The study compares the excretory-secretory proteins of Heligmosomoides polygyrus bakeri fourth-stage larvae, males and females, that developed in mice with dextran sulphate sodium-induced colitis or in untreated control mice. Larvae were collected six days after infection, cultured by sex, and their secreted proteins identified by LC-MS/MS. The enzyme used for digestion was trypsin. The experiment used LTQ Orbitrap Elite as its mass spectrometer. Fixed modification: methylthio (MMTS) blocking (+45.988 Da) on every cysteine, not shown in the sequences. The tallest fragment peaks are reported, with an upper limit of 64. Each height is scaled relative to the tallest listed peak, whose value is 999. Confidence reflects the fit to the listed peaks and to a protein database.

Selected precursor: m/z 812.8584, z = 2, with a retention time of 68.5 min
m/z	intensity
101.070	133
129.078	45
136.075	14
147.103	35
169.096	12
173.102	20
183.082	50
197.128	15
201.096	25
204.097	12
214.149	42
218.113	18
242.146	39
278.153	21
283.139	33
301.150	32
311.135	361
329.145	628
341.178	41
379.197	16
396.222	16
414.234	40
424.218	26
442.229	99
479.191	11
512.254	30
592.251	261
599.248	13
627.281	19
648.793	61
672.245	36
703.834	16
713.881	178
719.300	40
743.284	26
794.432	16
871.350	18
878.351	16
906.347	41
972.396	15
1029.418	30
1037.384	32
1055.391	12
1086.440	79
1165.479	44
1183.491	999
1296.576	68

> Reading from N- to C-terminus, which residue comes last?
The residue is lysine (K).

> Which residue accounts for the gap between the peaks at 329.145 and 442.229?
Measured gap 113.084 versus residue mass 113.084: a match to leucine or isoleucine (L/I).

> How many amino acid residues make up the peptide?
A total of 15 residues.

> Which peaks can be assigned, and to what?
278.153: y2 +MK | 512.254: y4 +AY | 627.281: y5 +D | 871.350: y7 +DE | 972.396: y8 +T | 1029.418: y9 +G | 1086.440: y10 +G | 1183.491: y11 +P | 592.251: y11^2 | 1296.576: y12 +L | 648.793: y12^2 | 329.145: b3 +EAQ | 442.229: b4 +L | 1165.479: y11-18 | 311.135: b3-18 | 424.218: b4-18 | 301.150: a3 | 414.234: a4 | 396.222: internal QLPG | 101.070: immonium Q | 136.075: immonium Y

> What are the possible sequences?
EAQLPGGTDEDAYMK
Posterior probability: 0.99